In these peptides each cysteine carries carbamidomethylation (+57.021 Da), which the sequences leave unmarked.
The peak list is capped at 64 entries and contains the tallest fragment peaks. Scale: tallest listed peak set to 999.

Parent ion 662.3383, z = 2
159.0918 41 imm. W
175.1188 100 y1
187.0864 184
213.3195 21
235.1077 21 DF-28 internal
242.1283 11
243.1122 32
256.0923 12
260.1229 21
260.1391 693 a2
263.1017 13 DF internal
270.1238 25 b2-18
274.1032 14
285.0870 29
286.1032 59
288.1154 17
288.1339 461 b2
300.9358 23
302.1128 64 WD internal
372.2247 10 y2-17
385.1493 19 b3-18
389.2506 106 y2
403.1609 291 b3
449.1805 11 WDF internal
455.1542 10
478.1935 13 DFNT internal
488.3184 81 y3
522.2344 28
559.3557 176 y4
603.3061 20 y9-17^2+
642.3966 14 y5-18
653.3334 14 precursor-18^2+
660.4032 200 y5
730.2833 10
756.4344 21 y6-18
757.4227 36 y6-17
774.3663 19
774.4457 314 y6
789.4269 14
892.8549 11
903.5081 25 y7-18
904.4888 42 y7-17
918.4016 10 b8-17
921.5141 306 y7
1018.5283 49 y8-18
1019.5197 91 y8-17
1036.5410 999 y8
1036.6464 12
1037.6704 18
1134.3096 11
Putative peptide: TWDFNTAVK[+86.0368]R
Confidence in the match: 0.90
PTMs: hydroxyisobutyrylation on K9; Elemental formula: C60H90N16O18; Precursor error: +0.1 ppm; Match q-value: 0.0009; Stretches of unproven order: T1-W2

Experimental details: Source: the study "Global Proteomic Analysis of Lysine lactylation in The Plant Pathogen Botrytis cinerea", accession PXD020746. The sample: organism: Botrytis cinerea; strain: B05.10; material: mycelium; genotype: wild type; medium: YEPD; extract: anti-lactyllysine enriched tryptic peptides. Proteolytic enzyme: trypsin. Measured on Q Exactive HF (HCD).